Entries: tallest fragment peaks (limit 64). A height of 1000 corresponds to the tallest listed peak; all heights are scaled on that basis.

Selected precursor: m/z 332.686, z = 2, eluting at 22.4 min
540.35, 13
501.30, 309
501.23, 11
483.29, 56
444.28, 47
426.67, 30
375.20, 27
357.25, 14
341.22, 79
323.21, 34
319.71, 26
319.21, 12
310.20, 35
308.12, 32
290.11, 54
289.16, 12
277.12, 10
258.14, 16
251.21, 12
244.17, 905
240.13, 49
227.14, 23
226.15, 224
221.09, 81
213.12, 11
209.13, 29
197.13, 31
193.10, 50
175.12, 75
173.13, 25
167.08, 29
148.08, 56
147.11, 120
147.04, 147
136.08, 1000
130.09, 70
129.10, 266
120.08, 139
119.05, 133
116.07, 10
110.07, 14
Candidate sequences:
1. YGSIPK (99%)
Molecular formula: C31H49N7O9; Calculated monoisotopic mass: 663.3592 Da; Bonds covered: 5 of 5
Ion assignments:
540.35, 13 "?"
501.30, 309 "y5"
501.23, 11 "?"
483.29, 56 "y5-H2O"
444.28, 47 "y4"
426.67, 30 "?"
375.20, 27 "?"
357.25, 14 "y3"
341.22, 79 "?"
323.21, 34 "?"
319.71, 26 "?"
319.21, 12 "?"
310.20, 35 "?"
308.12, 32 "b3"
290.11, 54 "b3-H2O"
289.16, 12 "?"
277.12, 10 "?"
258.14, 16 "int(GSI)"
251.21, 12 "?"
244.17, 905 "y2"
240.13, 49 "int(GSI-H2O)"
227.14, 23 "y2-NH3"
226.15, 224 "y2-H2O"
221.09, 81 "b2"
213.12, 11 "?"
209.13, 29 "?"
197.13, 31 "?"
193.10, 50 "a2"
175.12, 75 "?"
173.13, 25 "?"
167.08, 29 "?"
148.08, 56 "?"
147.11, 120 "y1"
147.04, 147 "?"
136.08, 1000 "immonium Y"
130.09, 70 "y1-NH3"
129.10, 266 "y1-H2O"
120.08, 139 "?"
119.05, 133 "?"
116.07, 10 "?"
110.07, 14 "?"

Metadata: Sample source (organism): Homo sapiens. The fragmentation method was HCD.